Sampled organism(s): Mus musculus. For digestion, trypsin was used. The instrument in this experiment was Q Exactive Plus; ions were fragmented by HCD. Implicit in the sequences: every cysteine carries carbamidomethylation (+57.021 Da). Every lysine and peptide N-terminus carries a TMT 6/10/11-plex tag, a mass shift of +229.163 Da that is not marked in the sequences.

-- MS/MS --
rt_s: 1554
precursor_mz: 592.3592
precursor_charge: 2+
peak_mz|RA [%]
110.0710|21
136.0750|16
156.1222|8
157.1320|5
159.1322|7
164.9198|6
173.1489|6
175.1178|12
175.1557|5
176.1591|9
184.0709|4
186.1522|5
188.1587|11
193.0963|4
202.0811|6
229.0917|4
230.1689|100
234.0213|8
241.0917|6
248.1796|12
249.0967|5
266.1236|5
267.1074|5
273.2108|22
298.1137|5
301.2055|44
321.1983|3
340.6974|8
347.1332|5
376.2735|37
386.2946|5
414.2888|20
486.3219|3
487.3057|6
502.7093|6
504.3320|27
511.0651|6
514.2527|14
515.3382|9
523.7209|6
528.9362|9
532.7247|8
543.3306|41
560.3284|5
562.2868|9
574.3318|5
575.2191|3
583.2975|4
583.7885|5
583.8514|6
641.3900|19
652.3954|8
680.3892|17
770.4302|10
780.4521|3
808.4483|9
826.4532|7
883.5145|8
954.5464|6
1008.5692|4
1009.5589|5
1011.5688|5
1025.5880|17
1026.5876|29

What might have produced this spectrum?
#1 ALQ[Deamidated]HAGK	98%

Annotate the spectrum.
{"H immonium": 110.0710, "cleaved tag": 230.1689, "HAG internal": 266.1236, "Q[Deamidated]H internal": 267.1074, "a1": 273.2108, "b1": 301.2055, "y4++": 321.1983, "b4++": 340.6974, "y1": 376.2735, "a2": 386.2946, "b2": 414.2888, "y3-H2O": 486.3219, "y3-NH3": 487.3057, "y3": 504.3320, "a3": 515.3382, "b3": 543.3306, "p-NH3++": 583.8514, "y4": 641.3900, "a4": 652.3954, "b4": 680.3892, "y5": 770.4302, "a6": 780.4521, "b6": 808.4483, "y6": 883.5145}

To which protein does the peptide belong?
Wings apart-like protein homolog (Wapl, Q65Z40), residues 1118 to 1124.